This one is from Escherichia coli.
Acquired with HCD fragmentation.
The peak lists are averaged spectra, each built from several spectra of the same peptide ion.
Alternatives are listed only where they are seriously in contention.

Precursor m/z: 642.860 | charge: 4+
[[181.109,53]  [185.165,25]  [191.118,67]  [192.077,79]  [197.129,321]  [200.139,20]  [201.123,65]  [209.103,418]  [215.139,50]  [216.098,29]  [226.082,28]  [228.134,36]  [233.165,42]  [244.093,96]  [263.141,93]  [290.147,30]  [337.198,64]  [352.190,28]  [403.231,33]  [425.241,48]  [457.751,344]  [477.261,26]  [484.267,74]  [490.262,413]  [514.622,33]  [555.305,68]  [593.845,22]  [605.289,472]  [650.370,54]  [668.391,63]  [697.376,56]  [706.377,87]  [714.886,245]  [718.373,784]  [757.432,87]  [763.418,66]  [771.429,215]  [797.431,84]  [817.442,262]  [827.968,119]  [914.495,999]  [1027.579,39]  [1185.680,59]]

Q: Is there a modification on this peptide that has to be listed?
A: Negative.

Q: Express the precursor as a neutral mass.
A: Computed: 2567.411 Da. Method: (m/z − 1.00728) × 4.

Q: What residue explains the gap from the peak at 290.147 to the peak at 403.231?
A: Difference 113.084, in line with leucine or isoleucine (L/I) (residue mass 113.084).

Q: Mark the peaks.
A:
290.147 → y2+ +DR
403.231 → y3+ +L
490.262 → y4+ +S
605.289 → y5+ +D
718.373 → y6+ +I
817.442 → y7+ +V
914.495 → y8+ +P
457.751 → y8++
1027.579 → y9+ +L
209.103 → b2+ +AH
337.198 → b3+ +K
484.267 → b4+ +F
555.305 → b5+ +A
668.391 → b6+ +L
797.431 → b7+ +E
1185.680 → b10+ +KFI
650.370 → b11++ +N
714.886 → b12++ +E
771.429 → b13++ +L
514.622 → b13+++
827.968 → b14++ +L
706.377 → b12-NH3++
181.109 → a2+
197.129 → PV internal
200.139 → IN-CO internal
201.123 → SL internal
216.098 → NE-CO internal
226.082 → NE-H2O internal
228.134 → IN internal
244.093 → NE internal
425.241 → PVID internal

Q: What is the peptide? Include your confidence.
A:
1) AHKFALEKFINELLPVIDSLDR - almost certain

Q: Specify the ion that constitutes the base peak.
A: At m/z 914.495 the ion is y8+, which denotes the last 8 residues (PVIDSLDR), charge 1+.

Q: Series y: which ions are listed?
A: y2, y3, y4, y5, y6, y7, y8 and y9.

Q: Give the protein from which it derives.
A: Protein GrpE (grpE, P09372), residues 83 to 104.

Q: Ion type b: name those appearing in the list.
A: b2, b3, b4, b5, b6, b7, b10, b11, b12, b13 and b14.